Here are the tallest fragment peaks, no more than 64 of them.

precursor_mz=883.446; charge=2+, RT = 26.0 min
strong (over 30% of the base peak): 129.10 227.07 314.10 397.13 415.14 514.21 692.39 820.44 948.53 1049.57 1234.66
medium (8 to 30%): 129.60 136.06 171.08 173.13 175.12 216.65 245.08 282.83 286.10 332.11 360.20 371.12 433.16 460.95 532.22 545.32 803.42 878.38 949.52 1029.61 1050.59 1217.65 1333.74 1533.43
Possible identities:
1. (ac)-SDSTVGQTKQFGKGQR 0.99
PTMs: acetylation on the N-terminus
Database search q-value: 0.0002
Neutral mass: 1764.877 Da
Order not fixed by the main ion series: S1-D2, G6-Q7, G12-K13, G14-Q15
Peak identities:
175.12: y_1+
227.07: b_2-H2O+
245.08: b_2+
314.10: b_3-H2O+
332.11: b_3+
360.20: y_3+
415.14: b_4-H2O+
433.16: b_4+
514.21: b_5-H2O+
532.22: b_5+
545.32: y_5+
692.39: y_6+
803.42: y_7-NH3+
820.44: y_7+
948.53: y_8+
1049.57: y_9+
1217.65: y_11-NH3+
1234.66: y_11+
1333.74: y_12+

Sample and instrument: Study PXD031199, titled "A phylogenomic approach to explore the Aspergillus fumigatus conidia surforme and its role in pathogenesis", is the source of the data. Trypsin shaving of the conidial surface of four Aspergillus species (A. fumigatus, A. fischeri, A. oerlinghausenensis, A. lentulus) in resting and swollen (4 h germinated) conidia. The aim is to find surface proteins unique to A. fumigatus. Three biological replicates per species. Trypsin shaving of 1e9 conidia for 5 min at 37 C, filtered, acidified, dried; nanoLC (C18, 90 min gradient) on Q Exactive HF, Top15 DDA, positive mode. Sample conditions: material: conidial surface peptides (trypsin shaving); medium: potato dextrose agar. The enzyme used for digestion was trypsin. The instrument in this experiment was Q Exactive HF.